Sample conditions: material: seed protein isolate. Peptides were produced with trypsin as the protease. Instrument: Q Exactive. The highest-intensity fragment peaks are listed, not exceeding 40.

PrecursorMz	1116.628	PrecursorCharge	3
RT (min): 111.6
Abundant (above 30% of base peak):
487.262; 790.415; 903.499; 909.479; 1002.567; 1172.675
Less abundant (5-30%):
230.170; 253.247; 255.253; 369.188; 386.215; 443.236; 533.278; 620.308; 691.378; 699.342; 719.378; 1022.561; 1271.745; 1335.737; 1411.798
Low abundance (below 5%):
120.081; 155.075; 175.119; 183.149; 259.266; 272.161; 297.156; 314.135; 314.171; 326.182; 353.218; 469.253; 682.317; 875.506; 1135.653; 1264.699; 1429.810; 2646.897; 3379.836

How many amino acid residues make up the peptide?
Peptide length = 32 residues.

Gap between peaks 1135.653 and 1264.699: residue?
The spacing of 129.046 matches glutamate (E), whose residue mass is 129.043.

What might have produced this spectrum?
(tmt)-TSDSVALVIGVTGIVGNSLAEILPLPDTPGGR - secure

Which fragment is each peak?
  1002.567 b8
  903.499 b7
  790.415 b6
  909.479 y9
  487.262 y5
  1172.675 b10
  699.342 y7
  719.378 b5
  386.215 y4
  1022.561 y10
  1271.745 b11
  533.278 b3
  620.308 b4
  1335.737 y13
  369.188 y4-NH3
  1411.798 b13-H2O
  691.378 a5
  230.170 cleaved tag
  1135.653 y11
  875.506 a7
  1264.699 y12
  175.119 y1
  469.253 y5-H2O
  314.135 int(PDT)
  682.317 y7-NH3
  272.161 int(TGI)
  1429.810 b13
  314.171 int(LAE)

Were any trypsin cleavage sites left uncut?
None.

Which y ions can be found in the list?
y1, y4, y5, y7, y9, y10, y11, y12 and y13.